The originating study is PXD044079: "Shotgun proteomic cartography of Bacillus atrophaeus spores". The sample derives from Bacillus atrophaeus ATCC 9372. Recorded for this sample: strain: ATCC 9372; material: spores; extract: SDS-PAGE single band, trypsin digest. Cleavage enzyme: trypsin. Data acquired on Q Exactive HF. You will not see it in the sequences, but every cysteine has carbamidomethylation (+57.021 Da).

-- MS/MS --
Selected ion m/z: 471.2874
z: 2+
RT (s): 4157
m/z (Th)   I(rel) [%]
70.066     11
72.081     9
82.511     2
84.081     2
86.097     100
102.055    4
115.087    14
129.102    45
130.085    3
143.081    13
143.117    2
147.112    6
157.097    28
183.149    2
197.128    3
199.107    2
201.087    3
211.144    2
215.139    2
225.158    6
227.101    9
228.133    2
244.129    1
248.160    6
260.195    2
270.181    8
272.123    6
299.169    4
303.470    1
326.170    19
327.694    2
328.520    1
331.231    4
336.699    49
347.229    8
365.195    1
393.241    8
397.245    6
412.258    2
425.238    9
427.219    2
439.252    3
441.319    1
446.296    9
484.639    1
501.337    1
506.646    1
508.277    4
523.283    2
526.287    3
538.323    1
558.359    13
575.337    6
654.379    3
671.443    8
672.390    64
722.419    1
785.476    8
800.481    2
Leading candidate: GVLPEVVTK
Reliability: secure, 99%
Alternative assignments: -
Calculated mass: 940.5593 Da
Backbone bonds with an ion: 7 of 8
Precursor neutral mass: 940.560 Da
Stretches of unproven order: G1-V2
Fragment annotation:
70.07	imm(P)
72.08	imm(V)
84.08	imm(K-NH3)
86.10	imm(L/I)
102.06	imm(E)
129.10	a2+
130.09	y1-NH3+
147.11	y1+
157.10	b2+
183.15	LP-CO internal
199.11	PE-CO internal
211.14	LP internal
215.14	y4-NH3++
227.10	PE internal
248.16	y2+
270.18	b3+
326.17	PEV internal
327.69	y6-H2O++
336.70	y6++
347.23	y3+
393.24	y7++
425.24	PEVV internal
439.25	VLPE internal
446.30	y4+
526.29	PEVVT internal
575.34	y5+
654.38	y6-H2O+
672.39	y6+
785.48	y7+
Probable co-eluting peptide: AAELGGIAIK [z=2] - b2+ 143.08, y2+ 260.20, b3+ 272.12, y3+ 331.23, y5+ 501.34, y6+ 558.36, y7+ 671.44, y8+ 800.48